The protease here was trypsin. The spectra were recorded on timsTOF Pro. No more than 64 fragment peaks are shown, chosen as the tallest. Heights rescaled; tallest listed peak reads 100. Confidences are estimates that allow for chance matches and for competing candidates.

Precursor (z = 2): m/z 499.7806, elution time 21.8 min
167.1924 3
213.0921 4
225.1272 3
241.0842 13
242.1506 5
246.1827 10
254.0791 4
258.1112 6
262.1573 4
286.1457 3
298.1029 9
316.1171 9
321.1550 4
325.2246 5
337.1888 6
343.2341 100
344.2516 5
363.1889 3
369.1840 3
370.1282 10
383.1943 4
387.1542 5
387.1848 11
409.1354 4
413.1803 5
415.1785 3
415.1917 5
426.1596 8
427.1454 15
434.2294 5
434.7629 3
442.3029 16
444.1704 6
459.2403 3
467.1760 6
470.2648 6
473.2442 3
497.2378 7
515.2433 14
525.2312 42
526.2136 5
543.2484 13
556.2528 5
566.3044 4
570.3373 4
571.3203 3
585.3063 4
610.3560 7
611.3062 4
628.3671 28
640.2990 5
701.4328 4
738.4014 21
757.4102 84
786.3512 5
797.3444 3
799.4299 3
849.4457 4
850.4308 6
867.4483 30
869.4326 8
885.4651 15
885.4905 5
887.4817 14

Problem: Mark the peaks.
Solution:
* 246.1827 = y2
* 343.2341 = y3
* 442.3029 = y4
* 628.3671 = y6
* 757.4102 = y7
* 885.4651 = y8
* 242.1506 = b2
* 325.2246 = y3-H2O
* 610.3560 = y6-H2O
* 434.2294 = y8-H2O 2+
* 258.1112 = int QE
* 298.1029 = int EEG-H2O
* 316.1171 = int EEG
* 383.1943 = int EGVP
* 387.1542 = int QEE
* 444.1704 = int QEEG

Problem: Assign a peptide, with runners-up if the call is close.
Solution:
1) IQEEGVPVK (0.99)